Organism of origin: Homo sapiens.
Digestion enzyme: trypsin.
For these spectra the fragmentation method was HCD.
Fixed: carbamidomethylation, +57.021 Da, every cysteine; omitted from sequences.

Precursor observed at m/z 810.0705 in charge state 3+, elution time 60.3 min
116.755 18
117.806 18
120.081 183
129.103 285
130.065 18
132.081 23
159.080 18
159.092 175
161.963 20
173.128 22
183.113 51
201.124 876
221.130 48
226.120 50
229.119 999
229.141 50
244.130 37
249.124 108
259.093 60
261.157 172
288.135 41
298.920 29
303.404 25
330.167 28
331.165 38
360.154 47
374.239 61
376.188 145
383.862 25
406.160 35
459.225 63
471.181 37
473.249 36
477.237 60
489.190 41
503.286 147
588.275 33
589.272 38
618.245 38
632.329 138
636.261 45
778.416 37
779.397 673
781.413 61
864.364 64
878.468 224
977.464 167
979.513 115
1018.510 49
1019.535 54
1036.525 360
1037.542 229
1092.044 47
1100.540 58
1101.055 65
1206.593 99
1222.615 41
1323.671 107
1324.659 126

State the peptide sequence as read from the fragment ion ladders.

Since the precursor at m/z 810.0705 has charge 3+, its neutral mass is 2427.190 Da.

Here is the y series, read from the C-terminus and starting from water plus a proton (19.018):
y2 261.157: +242.139 = a gap, perhaps E + L/I, or K + N
y3 374.239: +113.082 = L/I
y4 503.286: +129.047 = E
y5 632.329: +129.043 = a mass that would fit E
y6 779.397: +147.068 = F
y7 878.468: +99.071 = V
y8 979.513: +101.045 = T
y9 1036.525: +57.012 = G
y10 1222.615: +186.090 = W
y11 1323.671: +101.056 = T
Mass difference, last y ion to MH+: 1104.53 = an open gap

b-ion ladder, read starting at the N-terminus, from a single proton (1.007):
b2 229.119: +228.112 = a gap, perhaps D + L/I, or E + V, or M + P
b3 376.188: +147.069 = F
b4 477.237: +101.049 = T
b? 864.364: +387.127 = an open gap
b? 1206.593: +342.229 = an open gap

Given the precursor mass, the b ion at 864.364 and the y ion at 1323.671 break bonds that are 241.17 apart: a gap, perhaps K + L/I

That gives [228.112]FT[387.127][241.17]TWGTVF[129.043]EL[242.139]; these steps do not settle the rest. Read L as L or I.

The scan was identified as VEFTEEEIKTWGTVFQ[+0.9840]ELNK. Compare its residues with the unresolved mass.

228.112 = VE (calculated 228.111)
387.127 = EEE (calculated 387.128)
241.17 = IK (calculated 241.179)
129.043 = Q[+0.9840] (calculated 129.043)
242.139 = NK (calculated 242.138)
Total: 2427.185 Da calculated, 2427.190 Da from the precursor.

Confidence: firm
Assignments: y2 = 261.157, y3 = 374.239, y4 = 503.286, y5 = 632.329, y6 = 779.397, y7 = 878.468, y8 = 979.513, y9 = 1036.525, y10 = 1222.615, y11 = 1323.671, y18++ = 1100.540, b2 = 229.119, b3 = 376.188, b4 = 477.237, b7 = 864.364, b10 = 1206.593, y1-H2O = 129.103, y2-NH3 = 244.130, y18-NH3++ = 1092.044, b4-H2O = 459.225, b5-H2O = 588.275, a2 = 201.124, FT-CO internal = 221.130, FT internal = 249.124, EE internal = 259.093, TW internal = 288.135, FQ[+0.9840]E internal = 406.160, KTWG internal = 473.249, imm F = 120.081, imm W = 159.092